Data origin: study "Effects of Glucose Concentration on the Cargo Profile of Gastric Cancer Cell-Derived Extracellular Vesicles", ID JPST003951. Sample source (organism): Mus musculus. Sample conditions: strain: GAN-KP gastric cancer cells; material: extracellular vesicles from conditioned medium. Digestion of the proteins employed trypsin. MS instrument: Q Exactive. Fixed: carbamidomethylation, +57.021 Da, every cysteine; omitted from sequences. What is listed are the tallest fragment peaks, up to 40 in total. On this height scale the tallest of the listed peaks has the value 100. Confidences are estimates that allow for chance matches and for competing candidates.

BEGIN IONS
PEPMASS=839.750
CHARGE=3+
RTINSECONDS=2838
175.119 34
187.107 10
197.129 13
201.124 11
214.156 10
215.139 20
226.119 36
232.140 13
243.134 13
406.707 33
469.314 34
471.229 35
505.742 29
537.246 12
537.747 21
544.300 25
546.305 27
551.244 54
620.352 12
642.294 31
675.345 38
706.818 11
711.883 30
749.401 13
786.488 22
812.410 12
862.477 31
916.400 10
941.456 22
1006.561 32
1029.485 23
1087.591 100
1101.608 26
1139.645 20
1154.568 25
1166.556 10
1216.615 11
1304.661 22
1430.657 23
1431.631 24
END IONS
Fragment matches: 175.119 y1, 201.124 internal LS, 215.139 internal LE-CO, 226.119 internal PQ, 232.140 y2, 243.134 internal LE, 406.707 b6²⁺, 471.229 b7²⁺, 544.300 y9²⁺, 546.305 b4, 551.244 b8²⁺, 620.352 y5, 642.294 b10-H2O²⁺, 675.345 b5, 706.818 b11-H2O²⁺, 749.401 y6, 812.410 b6, 862.477 y7, 941.456 b7, 1087.591 y9, 1430.657 b11
Candidate: RFLEEHECLSEPQLEQFLGR [99%]
Modifications: only the fixed ones
Elemental formula: C110H169N31O35S
Cleavages seen: 11 of 19
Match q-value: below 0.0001
Precursor neutral mass: 2516.228 Da